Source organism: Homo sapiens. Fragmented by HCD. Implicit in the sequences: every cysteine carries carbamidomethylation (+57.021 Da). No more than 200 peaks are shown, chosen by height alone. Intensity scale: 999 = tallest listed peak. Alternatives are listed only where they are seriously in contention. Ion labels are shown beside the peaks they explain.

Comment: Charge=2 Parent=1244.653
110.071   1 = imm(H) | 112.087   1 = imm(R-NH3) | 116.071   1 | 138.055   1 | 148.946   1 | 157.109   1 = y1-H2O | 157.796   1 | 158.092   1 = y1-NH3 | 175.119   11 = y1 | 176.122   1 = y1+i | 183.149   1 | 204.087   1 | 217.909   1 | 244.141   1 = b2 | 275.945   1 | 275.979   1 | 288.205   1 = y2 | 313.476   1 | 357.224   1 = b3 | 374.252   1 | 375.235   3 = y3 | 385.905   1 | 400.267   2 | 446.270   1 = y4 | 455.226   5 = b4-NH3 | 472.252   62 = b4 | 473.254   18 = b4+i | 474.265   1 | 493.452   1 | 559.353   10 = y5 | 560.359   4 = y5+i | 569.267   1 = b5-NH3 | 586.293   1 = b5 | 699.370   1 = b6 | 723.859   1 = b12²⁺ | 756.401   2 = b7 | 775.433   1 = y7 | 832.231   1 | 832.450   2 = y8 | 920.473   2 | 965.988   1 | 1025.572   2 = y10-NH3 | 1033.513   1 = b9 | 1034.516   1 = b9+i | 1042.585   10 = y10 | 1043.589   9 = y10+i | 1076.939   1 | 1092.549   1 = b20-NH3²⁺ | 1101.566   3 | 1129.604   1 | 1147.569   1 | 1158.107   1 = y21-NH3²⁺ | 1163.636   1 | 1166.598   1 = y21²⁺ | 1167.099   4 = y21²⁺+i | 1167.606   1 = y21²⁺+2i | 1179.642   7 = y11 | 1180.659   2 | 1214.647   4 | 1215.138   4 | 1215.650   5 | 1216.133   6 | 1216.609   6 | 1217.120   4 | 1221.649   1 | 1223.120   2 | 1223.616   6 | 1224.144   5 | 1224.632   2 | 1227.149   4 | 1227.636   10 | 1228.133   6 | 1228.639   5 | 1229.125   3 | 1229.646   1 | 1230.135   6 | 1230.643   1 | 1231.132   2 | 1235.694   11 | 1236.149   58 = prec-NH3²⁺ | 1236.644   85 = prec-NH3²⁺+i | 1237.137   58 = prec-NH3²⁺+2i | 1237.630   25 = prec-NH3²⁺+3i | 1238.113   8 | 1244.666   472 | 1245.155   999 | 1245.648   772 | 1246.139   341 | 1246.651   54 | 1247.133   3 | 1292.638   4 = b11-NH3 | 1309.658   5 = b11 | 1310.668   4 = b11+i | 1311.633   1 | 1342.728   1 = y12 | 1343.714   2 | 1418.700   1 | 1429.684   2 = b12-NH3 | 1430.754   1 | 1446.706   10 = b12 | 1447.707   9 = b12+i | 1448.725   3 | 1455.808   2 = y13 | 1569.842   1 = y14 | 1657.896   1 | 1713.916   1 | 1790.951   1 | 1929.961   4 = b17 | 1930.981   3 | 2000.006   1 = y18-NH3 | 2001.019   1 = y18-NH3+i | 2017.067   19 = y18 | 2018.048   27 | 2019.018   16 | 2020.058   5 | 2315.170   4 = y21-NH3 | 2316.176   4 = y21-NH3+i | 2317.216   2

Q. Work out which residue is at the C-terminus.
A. It is arginine (R).

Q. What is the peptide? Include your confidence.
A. RSLDNLGYNLYHPLGSELASIR
Probability correct: 99%
Lower-ranked matches: none